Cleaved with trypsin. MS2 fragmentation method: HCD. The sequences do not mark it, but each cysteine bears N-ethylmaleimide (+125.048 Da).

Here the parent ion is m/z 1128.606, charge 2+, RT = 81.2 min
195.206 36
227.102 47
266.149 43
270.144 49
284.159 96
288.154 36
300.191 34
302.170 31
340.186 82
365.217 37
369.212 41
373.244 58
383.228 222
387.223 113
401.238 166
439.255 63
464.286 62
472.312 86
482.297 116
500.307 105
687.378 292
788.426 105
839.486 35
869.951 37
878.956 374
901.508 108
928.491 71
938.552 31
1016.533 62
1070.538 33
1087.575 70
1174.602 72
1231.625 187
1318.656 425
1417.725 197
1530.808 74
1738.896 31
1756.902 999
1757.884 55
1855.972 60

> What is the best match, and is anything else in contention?
LSTVVPELVSGSADLTPSNLTR, 0.99

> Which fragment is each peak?
227.102 = internal PE, 270.144 = internal STV-H2O, 284.159 = b3-H2O, 288.154 = internal STV, 300.191 = internal TVV, 302.170 = b3, 340.186 = internal PEL, 373.244 = a4, 383.228 = b4-H2O, 387.223 = internal STVV, 401.238 = b4, 439.255 = internal VPEL, 472.312 = a5, 482.297 = b5-H2O, 500.307 = b5, 687.378 = y6, 788.426 = y7, 839.486 = b8, 869.951 = y17-H2O(2+), 878.956 = y17(2+), 901.508 = y8, 928.491 = y18(2+), 938.552 = b9, 1016.533 = y9, 1070.538 = y10-NH3, 1087.575 = y10, 1174.602 = y11, 1231.625 = y12, 1318.656 = y13, 1417.725 = y14, 1530.808 = y15, 1738.896 = y17-H2O, 1756.902 = y17, 1855.972 = y18